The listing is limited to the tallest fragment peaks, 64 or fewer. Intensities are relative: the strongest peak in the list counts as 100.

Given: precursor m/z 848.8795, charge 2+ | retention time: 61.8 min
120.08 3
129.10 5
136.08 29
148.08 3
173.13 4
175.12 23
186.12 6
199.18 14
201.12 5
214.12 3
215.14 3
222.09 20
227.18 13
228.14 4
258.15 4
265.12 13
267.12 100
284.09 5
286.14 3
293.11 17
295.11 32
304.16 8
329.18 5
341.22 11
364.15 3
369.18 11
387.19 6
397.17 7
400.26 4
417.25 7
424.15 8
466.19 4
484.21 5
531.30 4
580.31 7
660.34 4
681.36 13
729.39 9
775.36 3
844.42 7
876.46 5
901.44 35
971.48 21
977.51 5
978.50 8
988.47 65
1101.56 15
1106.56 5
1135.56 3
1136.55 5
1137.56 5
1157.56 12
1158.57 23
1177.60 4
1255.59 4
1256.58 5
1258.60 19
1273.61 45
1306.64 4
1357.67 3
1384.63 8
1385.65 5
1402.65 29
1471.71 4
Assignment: MYEDGLSGYTYLER
ID confidence: 99%
Mods: none
Precursor error: -0.3 ppm
Matched intensity: 66%
Bonds covered: 12 of 13
From protein: Biosynthetic arginine decarboxylase (speA, Q1D8R4)
Position in protein: 644-657
Precursor neutral mass: 1695.744 Da
Order not shown by the fragments: M1-Y2
Annotation:
ion	m/z
a(2)	267.12
y(8)	988.47
y(11)	1273.61
y(7)	901.44
b(2)	295.11
imm(Y)	136.08
y(12)	1402.65
y(10)	1158.57
y(1)	175.12
int YE	293.11
y(9)	1101.56
y(5)	681.36
int YT	265.12
b(3)	424.15
y(2)	304.16
y(12)-H2O	1384.63
y(4)	580.31
y(6)	844.42
y(3)	417.25
y(11)-NH3	1256.58
int LS	201.12
int LS-CO	173.13
int GLS	258.15
y(11)-H2O	1255.59
int DGL	286.14
Apparently also in the isolation window: ILNVTGEPVDEMGPVK/2 at m/z 849.44, with b(2) 227.18, b(3) 341.22, y(4) 400.26, y(5) 531.30, y(6) 660.34, y(7) 775.36, y(9) 971.48, y(11) 1157.56, y(12) 1258.60, y(13) 1357.67, y(14) 1471.71

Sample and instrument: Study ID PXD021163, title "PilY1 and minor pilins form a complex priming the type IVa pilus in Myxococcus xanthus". organism=Myxococcus xanthus DK 1622. Recorded for this sample: strain: DK1622 derivative. The digestion used trypsin. The measurements were made on Q Exactive.